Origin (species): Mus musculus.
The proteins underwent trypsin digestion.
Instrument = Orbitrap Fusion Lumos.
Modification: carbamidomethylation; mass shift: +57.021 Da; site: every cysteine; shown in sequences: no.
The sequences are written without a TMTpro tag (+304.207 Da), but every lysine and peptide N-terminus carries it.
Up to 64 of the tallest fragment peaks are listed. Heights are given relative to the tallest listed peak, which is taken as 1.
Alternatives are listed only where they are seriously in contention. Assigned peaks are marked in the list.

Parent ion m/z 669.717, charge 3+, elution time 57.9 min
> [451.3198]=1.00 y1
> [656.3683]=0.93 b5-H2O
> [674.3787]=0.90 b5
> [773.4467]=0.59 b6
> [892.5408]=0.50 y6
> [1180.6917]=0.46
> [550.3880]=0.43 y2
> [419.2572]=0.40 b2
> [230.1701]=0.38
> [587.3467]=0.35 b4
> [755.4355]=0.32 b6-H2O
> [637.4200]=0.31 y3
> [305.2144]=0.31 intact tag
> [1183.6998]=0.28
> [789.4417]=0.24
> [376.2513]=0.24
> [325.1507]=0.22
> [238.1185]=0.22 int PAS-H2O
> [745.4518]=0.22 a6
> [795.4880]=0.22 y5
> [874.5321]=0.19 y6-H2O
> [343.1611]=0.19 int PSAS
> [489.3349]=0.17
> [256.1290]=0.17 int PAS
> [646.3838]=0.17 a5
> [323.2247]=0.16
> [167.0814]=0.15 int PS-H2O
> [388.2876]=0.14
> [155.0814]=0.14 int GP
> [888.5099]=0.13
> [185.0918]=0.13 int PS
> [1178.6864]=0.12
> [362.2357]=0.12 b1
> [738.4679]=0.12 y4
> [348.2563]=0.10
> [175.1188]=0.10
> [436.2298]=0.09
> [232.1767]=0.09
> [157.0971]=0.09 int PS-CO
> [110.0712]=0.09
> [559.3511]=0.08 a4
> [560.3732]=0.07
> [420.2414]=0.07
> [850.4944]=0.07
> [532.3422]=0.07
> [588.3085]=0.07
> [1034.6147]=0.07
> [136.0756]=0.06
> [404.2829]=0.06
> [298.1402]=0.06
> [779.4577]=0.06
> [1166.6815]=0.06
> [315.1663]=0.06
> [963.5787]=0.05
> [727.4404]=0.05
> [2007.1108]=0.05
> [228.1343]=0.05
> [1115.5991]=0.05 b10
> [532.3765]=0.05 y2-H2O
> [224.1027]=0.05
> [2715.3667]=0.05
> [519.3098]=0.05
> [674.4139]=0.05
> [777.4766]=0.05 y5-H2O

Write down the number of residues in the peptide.
Number of residues: 16.

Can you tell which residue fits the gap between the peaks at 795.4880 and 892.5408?
The difference is 97.0528, which corresponds to proline (P), residue mass 97.0528.

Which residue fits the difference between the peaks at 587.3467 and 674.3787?
Gap of 87.0320 observed, consistent with residue mass 87.0320 for serine (S).

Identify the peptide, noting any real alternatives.
  GGPASVPSASPGTSVK 0.99

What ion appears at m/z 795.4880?
The m/z 795.4880 peak is y5, meaning the last 5 residues (GTSVK), charge 1+.

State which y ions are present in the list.
y1, y2, y3, y4, y5 and y6.

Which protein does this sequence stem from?
Cytoplasmic dynein 1 light intermediate chain 2 (Dync1li2, Q6PDL0), residues 398 to 413.